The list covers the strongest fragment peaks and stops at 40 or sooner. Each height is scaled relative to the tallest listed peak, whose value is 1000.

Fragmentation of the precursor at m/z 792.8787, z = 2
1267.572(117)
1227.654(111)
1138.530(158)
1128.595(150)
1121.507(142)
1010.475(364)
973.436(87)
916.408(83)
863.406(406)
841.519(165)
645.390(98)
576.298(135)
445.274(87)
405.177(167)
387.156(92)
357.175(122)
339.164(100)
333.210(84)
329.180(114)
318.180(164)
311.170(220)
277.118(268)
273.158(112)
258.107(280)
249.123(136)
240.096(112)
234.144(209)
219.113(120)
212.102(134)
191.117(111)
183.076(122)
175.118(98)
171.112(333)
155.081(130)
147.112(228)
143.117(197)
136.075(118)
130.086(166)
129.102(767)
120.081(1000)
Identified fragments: 147.11 (y_1 +K); 234.14 (y_2 +S); 333.21 (y_3 +V); 576.30 (y_5 +NE); 863.41 (y_8 +ASE); 1010.48 (y_9 +F); 1138.53 (y_10 +Q); 1267.57 (y_11 +E); 171.11 (b_2 +VA); 318.18 (b_3 +F); 129.10 (y_1-H2O); 130.09 (y_1-NH3); 1121.51 (y_10-NH3); 143.12 (a_2); 191.12 (internal AF-CO); 219.11 (internal AF); 240.10 (internal EQ-H2O); 249.12 (internal FE-CO); 258.11 (internal EQ); 277.12 (internal FE); 405.18 (internal FEQ); 120.08 (F immonium)
Interpretation: VAFEQFASENEVSK
Chance of being right: 0.99
Other candidates: n/a
Modifications: none
Molecular formula: C70H105N17O25
Theoretical neutral mass: 1583.7468 Da
Intensity explained: 73%
Bond coverage: 9 of 13
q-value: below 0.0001
Protein match: Intron Large complex component GCFC2 (Gcfc2, Q8BKT3)

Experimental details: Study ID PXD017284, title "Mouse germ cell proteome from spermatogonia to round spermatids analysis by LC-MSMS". The sample is from Mus musculus. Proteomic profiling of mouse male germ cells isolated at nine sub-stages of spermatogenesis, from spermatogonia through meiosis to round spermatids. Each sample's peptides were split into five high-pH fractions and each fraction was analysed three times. Recorded for this sample: material: male germ cells; fraction: fraction 1. Proteins were cut into peptides with trypsin. Spectra were acquired by HCD fragmentation; the instrument was Q Exactive HF.